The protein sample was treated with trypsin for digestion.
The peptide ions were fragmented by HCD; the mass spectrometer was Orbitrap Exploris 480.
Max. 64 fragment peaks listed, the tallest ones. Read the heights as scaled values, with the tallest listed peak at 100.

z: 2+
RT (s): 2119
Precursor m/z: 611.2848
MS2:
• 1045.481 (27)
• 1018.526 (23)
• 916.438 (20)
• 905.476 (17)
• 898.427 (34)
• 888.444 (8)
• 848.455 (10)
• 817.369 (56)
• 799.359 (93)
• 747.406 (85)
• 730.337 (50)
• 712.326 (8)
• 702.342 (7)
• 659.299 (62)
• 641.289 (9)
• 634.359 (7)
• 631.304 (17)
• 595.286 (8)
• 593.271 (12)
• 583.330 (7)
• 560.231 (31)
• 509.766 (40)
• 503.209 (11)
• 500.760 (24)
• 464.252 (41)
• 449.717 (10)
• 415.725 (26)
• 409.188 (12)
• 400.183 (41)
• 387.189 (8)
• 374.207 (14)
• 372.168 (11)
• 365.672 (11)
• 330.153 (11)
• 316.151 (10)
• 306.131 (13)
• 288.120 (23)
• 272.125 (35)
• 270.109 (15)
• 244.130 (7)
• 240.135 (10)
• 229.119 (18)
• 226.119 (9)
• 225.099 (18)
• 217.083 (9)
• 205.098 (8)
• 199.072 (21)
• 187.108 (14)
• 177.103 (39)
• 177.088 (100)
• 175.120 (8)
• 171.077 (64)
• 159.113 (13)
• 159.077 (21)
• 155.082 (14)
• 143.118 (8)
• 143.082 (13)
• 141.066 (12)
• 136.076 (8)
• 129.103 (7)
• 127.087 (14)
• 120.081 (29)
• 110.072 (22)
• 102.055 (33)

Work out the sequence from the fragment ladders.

The precursor's neutral mass is 1220.555 Da, given m/z 611.2848 and charge 2+.

b series, read from the N-terminus, beginning at a proton (1.007):
b2 225.099: +224.092 = a gap consistent with H + S
b3 372.168: +147.069 = F
b4 503.209: +131.041 = M
b5 560.231: +57.022 = G
b6 659.299: +99.068 = V
b7 730.337: +71.038 = A
b8 817.369: +87.032 = S
b9 916.438: +99.069 = V
b10 1045.481: +129.043 = E
What remains between the final b ion and the whole peptide (MH+, less water)? 158.07 = a gap consistent with A + S, or G + T

That gives <224.092>FMGVASVE<158.07>; these steps do not settle the rest.

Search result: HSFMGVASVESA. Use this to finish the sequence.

HS accounts for the 224.092 gap (calc. 224.091).
SA accounts for the 158.07 gap (calc. 158.069).
The whole peptide comes to 1220.550 Da, against 1220.555 measured.

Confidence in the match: 0.99
Fragment assignments:
ion	m/z
y2	177.088
b8-18	799.359
b6	659.299
b8	817.369
b7	730.337
b8-18(2+)	400.183
b9-18	898.427
E immonium	102.055
b5	560.231
F immonium	120.081
b10	1045.481
y3-18	288.120
H immonium	110.072
internal ES-18	199.072
y2-18	159.077
b9	916.438
internal VE	229.119
b2	225.099
a6	631.304
internal SV	187.108
internal SV-28	159.113
y3	306.131
b8(2+)	409.188
b6(2+)	330.153
b4	503.209
b7(2+)	365.672
b3	372.168
internal SVE	316.151
b9-18(2+)	449.717
b6-18	641.289
internal ES	217.083
a9	888.444
b7-18	712.326
y4-18	387.189
a7	702.342